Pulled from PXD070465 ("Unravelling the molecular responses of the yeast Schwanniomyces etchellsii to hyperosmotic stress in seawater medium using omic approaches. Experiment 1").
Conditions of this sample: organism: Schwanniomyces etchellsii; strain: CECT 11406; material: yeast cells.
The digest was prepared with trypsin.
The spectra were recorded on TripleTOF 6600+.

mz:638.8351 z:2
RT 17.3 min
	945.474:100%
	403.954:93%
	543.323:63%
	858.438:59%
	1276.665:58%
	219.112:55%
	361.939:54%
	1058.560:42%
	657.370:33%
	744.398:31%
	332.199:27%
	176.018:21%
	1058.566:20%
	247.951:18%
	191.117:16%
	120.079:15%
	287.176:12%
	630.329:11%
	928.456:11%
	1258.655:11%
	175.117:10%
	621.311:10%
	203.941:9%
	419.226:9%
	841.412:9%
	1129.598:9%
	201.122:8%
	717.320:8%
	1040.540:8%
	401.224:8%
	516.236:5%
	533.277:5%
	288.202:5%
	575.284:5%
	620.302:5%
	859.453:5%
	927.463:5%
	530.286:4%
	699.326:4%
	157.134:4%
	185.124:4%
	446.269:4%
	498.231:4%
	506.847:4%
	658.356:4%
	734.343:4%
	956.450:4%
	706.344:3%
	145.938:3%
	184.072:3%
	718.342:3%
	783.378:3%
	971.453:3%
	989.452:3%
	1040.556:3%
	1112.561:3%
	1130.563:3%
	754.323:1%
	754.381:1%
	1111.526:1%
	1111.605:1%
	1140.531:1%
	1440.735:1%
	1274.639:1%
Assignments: {"y(1)": 175.117, "y(2)": 288.202, "y(4)": 446.269, "y(5)": 543.323, "y(6)": 657.370, "y(7)": 744.398, "y(8)": 858.438, "y(9)": 945.474, "y(10)": 1058.560, "y(11)": 1129.598, "b(2)": 219.112, "b(3)": 332.199, "b(4)": 419.226, "b(5)": 533.277, "b(6)": 620.302, "b(7)": 734.343, "b(10)": 989.452, "y(8)-NH3": 841.412, "y(9)-H2O": 927.463, "y(9)-NH3": 928.456, "y(10)-H2O": 1040.556, "y(11)-NH3": 1112.561, "b(4)-H2O": 401.224, "b(5)-NH3": 516.236, "b(7)-NH3": 717.320, "b(10)-H2O": 971.453, "a(2)": 191.117, "precursor-NH3(2+)": 630.329, "precursor": 1276.665, "int LS": 201.122, "imm F": 120.079}
Best hit: FALSNSNPSALR - 99%
Monoisotopic mass: 1275.6571 Da | Precursor error: -1.2 ppm | Explained intensity: 66% | Backbone bonds with an ion: 10 of 11 | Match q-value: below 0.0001 | Neutral mass: 1275.656 Da | Order taken from the database: S9-A10